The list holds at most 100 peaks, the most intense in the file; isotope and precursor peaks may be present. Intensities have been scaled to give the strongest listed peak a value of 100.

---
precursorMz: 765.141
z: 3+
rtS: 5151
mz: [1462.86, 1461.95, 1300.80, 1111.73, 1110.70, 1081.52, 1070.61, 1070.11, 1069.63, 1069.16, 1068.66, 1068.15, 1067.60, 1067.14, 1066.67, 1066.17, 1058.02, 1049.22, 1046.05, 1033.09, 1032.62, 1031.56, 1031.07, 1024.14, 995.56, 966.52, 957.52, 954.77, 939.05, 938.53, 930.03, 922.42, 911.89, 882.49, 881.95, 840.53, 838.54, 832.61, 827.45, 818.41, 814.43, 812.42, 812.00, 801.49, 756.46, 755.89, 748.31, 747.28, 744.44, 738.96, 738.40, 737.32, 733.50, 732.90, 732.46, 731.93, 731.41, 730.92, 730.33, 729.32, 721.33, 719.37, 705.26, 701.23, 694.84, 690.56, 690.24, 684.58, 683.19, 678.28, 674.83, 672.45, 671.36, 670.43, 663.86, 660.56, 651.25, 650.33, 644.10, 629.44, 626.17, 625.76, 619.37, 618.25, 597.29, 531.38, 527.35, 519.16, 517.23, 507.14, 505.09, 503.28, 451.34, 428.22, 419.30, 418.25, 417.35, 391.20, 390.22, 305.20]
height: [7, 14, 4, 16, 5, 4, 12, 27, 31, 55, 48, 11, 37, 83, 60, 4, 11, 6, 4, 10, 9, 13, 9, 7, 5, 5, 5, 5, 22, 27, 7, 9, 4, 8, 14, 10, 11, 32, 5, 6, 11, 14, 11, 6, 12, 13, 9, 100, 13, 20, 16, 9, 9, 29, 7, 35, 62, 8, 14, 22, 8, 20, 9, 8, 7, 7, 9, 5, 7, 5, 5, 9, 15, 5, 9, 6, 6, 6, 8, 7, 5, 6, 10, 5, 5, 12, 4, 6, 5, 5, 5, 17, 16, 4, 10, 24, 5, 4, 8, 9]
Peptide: (tmtpro)-ILSTLPGGK(tmtpro)FGYK(tmtpro) (high, 99%)
Bonds covered: 10 of 12
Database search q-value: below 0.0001
Protein: Secreted subtilisin-like protease (KY5_1732, A0A291Q4P7)
Annotated peaks:
| m/z | ion |
|---|---|
| 731.41 | y8++ |
| 832.61 | b5+ |
| 938.53 | y12++ |
| 418.25 | b1+ |
| 738.96 | b9++ |
| 719.37 | b4+ |
| 503.28 | a2+ |
| 451.34 | y1+ |
| 671.36 | y3+ |
| 1461.95 | y8+ |
| 881.95 | y11++ |
| 812.42 | b10++ |
| 531.38 | b2+ |
| 814.43 | b5-H2O+ |
| 838.54 | y10++ |
| 840.53 | b11++ |
| 922.42 | b12++ |
| 390.22 | a1+ |
| 1462.86 | y8+ M+1 |
| 683.19 | y7++ |
| 801.49 | y4-NH3+ |
| 818.41 | y4+ |

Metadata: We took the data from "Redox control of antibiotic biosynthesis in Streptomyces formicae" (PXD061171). In terms of species, the sample is from Streptomyces formicae. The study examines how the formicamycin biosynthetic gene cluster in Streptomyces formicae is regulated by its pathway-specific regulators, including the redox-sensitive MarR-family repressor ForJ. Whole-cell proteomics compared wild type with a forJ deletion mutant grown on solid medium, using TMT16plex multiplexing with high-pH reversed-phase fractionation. Experimental condition: material: whole-cell biomass; medium: SFM agar; time: 5 days growth. The enzyme used for digestion was trypsin. The mass spectrometer used was Orbitrap Eclipse, with CID as the fragmentation method. Fragments were measured at unit resolution, so match them within 0.5 m/z.